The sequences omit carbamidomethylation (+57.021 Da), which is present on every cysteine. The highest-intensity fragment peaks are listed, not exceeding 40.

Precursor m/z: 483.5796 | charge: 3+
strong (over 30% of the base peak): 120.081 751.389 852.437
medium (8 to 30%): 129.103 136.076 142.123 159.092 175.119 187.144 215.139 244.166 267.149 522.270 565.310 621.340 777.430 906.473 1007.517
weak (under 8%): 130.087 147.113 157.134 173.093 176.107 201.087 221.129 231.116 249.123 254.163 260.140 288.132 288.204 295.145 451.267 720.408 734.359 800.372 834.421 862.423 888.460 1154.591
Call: FFFTEGVVSCKK (confidence 0.99)
Elemental formula: C68H101N15O18S | Theoretical neutral mass: 1447.7170 Da | Share of listed intensity explained: 49% | Bond coverage: 8 of 11 | Observed mass: 1447.717 Da | Order not fixed by the main ion series: S9-K11
What each peak is:
| m/z | ion |
|---|---|
| 120.081 | Imm-F |
| 129.103 | y1-H2O |
| 130.087 | y1-NH3 |
| 147.113 | y1 |
| 221.129 | FT-CO internal |
| 249.123 | FT internal |
| 267.149 | a2 |
| 295.145 | b2 |
| 522.270 | y4 |
| 621.340 | y5 |
| 720.408 | y6 |
| 777.430 | y7 |
| 888.460 | y8-H2O |
| 906.473 | y8 |
| 1007.517 | y9 |
| 1154.591 | y10 |

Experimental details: The sample comes from Trypanosoma brucei. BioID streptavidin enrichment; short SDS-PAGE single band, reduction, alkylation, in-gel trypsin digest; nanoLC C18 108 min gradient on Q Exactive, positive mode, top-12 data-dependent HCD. Sample conditions: material: cells; time: bloodstream form. enzyme=trypsin. The spectra were recorded on Q Exactive. Fragment m/z values are singly charged equivalents where a charge could be assigned, and as recorded otherwise.